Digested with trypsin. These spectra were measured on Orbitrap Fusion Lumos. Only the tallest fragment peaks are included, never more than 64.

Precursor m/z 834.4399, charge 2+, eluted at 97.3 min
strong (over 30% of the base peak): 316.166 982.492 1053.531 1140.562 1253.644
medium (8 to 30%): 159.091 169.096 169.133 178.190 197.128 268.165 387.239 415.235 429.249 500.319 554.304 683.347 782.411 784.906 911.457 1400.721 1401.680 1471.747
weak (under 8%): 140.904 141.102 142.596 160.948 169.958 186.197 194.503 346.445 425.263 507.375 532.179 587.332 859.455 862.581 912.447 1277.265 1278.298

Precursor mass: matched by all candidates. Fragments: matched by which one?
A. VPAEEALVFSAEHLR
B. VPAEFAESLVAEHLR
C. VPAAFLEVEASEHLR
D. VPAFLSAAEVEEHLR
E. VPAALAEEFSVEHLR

Pick D, VPAFLSAAEVEEHLR. b and y ions matched in the spectrum: 8 for A, 7 for B, 7 for C, 15 for D and 7 for E.

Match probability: 99%
Assignments:
m/z 1140.56: y10
m/z 1253.64: y11
m/z 982.49: y8
m/z 316.17: internal PAF
m/z 1053.53: y9
m/z 1471.75: y13
m/z 429.25: internal PAFL
m/z 911.46: y7
m/z 784.91: y14++
m/z 415.24: b4
m/z 197.13: b2
m/z 1400.72: y12
m/z 782.41: y6
m/z 387.24: a4
m/z 169.13: a2
m/z 169.10: internal PA
m/z 268.17: b3
m/z 683.35: y5
m/z 554.30: y4
m/z 425.26: y3
m/z 141.10: internal PA-CO